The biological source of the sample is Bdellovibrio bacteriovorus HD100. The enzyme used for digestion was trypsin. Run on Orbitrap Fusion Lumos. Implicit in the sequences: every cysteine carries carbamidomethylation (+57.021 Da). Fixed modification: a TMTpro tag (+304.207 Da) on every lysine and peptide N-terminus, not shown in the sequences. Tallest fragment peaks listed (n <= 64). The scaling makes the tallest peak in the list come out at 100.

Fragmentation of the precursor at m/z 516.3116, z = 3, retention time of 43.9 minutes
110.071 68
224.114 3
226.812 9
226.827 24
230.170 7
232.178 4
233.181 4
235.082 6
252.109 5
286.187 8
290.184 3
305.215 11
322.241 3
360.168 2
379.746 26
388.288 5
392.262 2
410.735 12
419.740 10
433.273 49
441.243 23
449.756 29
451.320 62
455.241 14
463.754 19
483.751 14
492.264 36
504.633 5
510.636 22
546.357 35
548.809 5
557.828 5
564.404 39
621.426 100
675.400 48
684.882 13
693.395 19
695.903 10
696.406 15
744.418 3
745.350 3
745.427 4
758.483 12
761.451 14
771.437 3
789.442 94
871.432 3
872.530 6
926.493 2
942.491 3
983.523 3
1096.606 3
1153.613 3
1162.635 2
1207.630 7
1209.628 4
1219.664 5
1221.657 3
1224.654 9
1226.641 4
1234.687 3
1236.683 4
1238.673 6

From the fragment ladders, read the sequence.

Precursor record: m/z 516.3116 | charge 3+ | neutral mass 1545.913 Da.

y-ion ladder, read starting at the C-terminus, from H2O plus a proton (19.018):
y1 451.320: +432.302 = K(+304.21)
y2 564.404: +113.084 = L/I
y3 621.426: +57.022 = G
y4 758.483: +137.057 = H
y5 872.530: +114.047 = N
Final y -> MH+: 674.39 = residues not identified by this step

Here is the b series, read from the N-terminus and starting from a proton (1.007):
b1 433.273: +432.266 = Q with the terminal +304.21
b2 546.357: +113.084 = L/I
b3 675.400: +129.043 = E
b4 789.442: +114.042 = N
b5 926.493: +137.051 = H
b6 983.523: +57.030 = G
b7 1096.606: +113.083 = L/I
What remains between the final b ion and the whole peptide (MH+, less water)? 432.30 = K(+304.21)

The matched peptide is QLENHGLK, calculated mass 1545.912 Da. The mass differences alone cannot distinguish L from I.

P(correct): 0.99
Annotation: Imm-H (110.071) | NH-28 internal (224.114) | NH internal (252.109) | whole tag (305.215) | y4(2+) (379.746) | b1 (433.273) | y1 (451.320) | b5-17(2+) (455.241) | b5(2+) (463.754) | b6-17(2+) (483.751) | b6(2+) (492.264) | p-17(3+) (510.636) | b2 (546.357) | b7(2+) (548.809) | y7(2+) (557.828) | y2 (564.404) | y3 (621.426) | b3 (675.400) | y4 (758.483) | a4 (761.451) | b4-18 (771.437) | b4 (789.442) | y5 (872.530) | b5 (926.493) | b6 (983.523) | b7 (1096.606)